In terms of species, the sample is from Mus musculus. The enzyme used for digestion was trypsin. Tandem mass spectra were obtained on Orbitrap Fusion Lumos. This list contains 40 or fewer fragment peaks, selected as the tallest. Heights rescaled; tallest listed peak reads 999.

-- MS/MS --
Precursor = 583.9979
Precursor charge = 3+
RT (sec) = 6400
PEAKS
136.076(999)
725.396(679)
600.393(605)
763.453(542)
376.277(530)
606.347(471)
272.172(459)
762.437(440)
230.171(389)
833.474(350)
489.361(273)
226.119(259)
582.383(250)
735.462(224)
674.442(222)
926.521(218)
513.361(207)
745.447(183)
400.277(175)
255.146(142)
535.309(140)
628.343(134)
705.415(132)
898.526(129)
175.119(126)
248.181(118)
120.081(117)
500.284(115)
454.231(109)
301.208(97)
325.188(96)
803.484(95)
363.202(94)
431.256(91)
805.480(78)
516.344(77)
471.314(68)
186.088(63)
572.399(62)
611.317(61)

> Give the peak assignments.
175.119 [y1 +R], 272.172 [y2 +P], 500.284 [y4 +VE], 628.343 [y5 +Q], 725.396 [y6 +P], 363.202 [y6++], 400.277 [b2 +[TMT6plex]-GL], 513.361 [b3 +L], 600.393 [b4 +S], 763.453 [b5 +Y], 926.521 [b6 +Y], 255.146 [y2-NH3], 611.317 [y5-NH3], 582.383 [b4-H2O], 745.447 [b5-H2O], 572.399 [a4], 735.462 [a5], 898.526 [a6], 226.119 [internal-PQ], 325.188 [internal-VPQ], 454.231 [internal-PQVE], 136.076 [imm Y], 230.171 [whole tag]

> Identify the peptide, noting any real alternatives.
[TMT6plex]-GLLSYYVPQVEPR - secure

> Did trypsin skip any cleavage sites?
It has none.

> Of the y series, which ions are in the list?
y1, y2, y4, y5 and y6.

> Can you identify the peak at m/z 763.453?
That peak, m/z 763.453, is b5: the first 5 residues (GLLSY), charge 1+.